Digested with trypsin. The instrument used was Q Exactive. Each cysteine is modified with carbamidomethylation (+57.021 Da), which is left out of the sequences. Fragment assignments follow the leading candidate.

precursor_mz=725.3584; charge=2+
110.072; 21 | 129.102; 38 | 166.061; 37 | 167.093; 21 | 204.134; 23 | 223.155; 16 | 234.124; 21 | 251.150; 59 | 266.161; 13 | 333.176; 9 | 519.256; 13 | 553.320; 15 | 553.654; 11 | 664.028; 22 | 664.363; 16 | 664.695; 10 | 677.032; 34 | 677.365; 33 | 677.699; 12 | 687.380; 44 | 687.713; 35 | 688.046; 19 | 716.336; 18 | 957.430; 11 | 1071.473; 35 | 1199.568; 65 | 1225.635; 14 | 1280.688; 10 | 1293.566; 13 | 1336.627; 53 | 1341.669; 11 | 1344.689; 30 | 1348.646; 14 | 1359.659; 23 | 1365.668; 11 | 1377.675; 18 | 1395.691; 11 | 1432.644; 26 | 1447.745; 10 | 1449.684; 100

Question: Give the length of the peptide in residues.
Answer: Residues: 12.

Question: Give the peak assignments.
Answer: 204.134 (y2) | 333.176 (y3) | 519.256 (y4) | 957.430 (y8) | 1071.473 (y9) | 1199.568 (y10) | 1336.627 (y11) | 251.150 (b2) | 129.102 (y1-H2O) | 223.155 (a2) | 110.072 (H immonium)

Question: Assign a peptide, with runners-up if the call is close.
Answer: IHKNSSTYWEGK (0.99)